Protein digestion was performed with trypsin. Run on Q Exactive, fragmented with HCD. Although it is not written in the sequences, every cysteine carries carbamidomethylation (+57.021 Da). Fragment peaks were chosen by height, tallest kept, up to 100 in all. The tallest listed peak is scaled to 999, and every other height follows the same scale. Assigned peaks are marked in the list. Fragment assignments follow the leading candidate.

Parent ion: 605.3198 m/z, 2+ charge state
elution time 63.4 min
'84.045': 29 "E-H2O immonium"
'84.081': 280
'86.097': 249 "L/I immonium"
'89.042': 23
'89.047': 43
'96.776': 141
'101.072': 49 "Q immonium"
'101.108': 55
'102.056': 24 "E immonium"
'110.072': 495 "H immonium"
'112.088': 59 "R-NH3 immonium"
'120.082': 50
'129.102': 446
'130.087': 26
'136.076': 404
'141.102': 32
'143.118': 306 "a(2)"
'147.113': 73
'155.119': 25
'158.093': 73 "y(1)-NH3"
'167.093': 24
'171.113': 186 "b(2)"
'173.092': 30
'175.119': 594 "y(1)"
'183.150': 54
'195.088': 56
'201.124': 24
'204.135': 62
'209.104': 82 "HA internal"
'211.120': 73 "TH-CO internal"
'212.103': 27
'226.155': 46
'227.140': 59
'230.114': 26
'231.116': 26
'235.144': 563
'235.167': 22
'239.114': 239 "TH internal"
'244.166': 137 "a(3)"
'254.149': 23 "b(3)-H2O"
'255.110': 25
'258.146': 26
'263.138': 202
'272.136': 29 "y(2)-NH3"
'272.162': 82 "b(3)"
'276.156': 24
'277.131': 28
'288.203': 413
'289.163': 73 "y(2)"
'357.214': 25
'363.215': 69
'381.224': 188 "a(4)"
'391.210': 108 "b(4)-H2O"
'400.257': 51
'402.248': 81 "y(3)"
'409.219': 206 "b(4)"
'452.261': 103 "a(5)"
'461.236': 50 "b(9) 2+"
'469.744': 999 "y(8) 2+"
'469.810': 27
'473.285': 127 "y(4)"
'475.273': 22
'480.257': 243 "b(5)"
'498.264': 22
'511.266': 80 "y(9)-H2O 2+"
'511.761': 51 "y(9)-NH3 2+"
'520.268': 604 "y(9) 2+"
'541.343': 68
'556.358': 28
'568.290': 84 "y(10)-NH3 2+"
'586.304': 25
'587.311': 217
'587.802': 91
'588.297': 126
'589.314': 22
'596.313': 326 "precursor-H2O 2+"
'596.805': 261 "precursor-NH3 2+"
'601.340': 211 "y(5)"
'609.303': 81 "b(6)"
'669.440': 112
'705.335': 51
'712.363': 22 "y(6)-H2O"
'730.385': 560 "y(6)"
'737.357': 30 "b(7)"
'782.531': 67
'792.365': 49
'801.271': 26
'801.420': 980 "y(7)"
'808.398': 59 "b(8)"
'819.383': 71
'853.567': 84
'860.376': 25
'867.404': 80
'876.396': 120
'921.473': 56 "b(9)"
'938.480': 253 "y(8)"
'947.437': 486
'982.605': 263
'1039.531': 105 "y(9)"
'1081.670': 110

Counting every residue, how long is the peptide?
Its length is 11 residues.

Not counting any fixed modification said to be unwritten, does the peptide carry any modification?
No, there is none to report.

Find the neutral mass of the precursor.
Computed: 1208.625 Da. Method: (m/z − 1.00728) × 2.

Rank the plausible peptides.
GLTHAEQALNR
Assignment confidence: confident, 99%
Runners-up: none found

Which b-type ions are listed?
b2, b3, b4, b5, b6, b7, b8 and b9.

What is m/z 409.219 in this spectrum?
m/z 409.219 is assigned as b(4), that is, the first 4 residues (GLTH), charge 1+.